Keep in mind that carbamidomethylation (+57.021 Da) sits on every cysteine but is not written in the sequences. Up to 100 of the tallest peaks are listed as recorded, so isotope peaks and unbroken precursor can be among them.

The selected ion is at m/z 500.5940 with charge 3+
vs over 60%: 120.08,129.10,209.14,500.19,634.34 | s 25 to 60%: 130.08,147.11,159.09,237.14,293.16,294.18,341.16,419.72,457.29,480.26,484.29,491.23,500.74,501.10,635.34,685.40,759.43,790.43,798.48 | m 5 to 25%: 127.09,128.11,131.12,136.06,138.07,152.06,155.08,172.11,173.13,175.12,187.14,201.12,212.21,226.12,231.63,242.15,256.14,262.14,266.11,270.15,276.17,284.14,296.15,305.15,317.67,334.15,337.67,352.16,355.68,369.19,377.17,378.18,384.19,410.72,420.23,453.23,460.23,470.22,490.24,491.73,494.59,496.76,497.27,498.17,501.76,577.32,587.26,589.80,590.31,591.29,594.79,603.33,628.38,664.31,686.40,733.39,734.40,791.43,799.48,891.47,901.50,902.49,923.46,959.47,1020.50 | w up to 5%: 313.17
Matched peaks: 147.11: y1, 294.18: y2, 577.32: y4, 634.34: y5, 317.67: y5++, 733.39: y6, 790.43: y7, 891.47: y8, 237.14: b2, 352.16: b3, 480.26: b4, 305.15: b5++, 355.68: b6++, 384.19: b7++, 923.46: b9, 1020.50: b10, 129.10: y1-H2O, 334.15: b3-H2O, 231.63: b4-H2O++, 591.29: b5-H2O, 296.15: b5-H2O++, 453.23: b9-H2O++, 594.79: b11-H2O++, 209.14: a2, 494.59: parent-H2O+++, 127.09: internal GP-CO, 155.08: internal GP, 256.14: internal PW-CO, 284.14: internal PW, 341.16: internal GPW, 120.08: Imm-F, 159.09: Imm-W, 635.34: y5 isotope, 734.40: y6 isotope, 791.43: y7 isotope
Sequence: HVDKETGVGPWFK (99%)
Formula: C70H102N18O19
Theoretical neutral mass: 1498.7569 Da
Matched intensity: 51%
Cleavages seen: 11 of 12
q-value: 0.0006
Organism: Brucella abortus
Precursor neutral mass: 1498.760 Da

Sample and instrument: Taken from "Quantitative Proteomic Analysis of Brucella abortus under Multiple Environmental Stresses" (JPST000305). Biological source: Brucella abortus. Conditions of this sample: strain: 104-M; material: cells. The digesting enzyme was trypsin. Spectrometer: Q Exactive.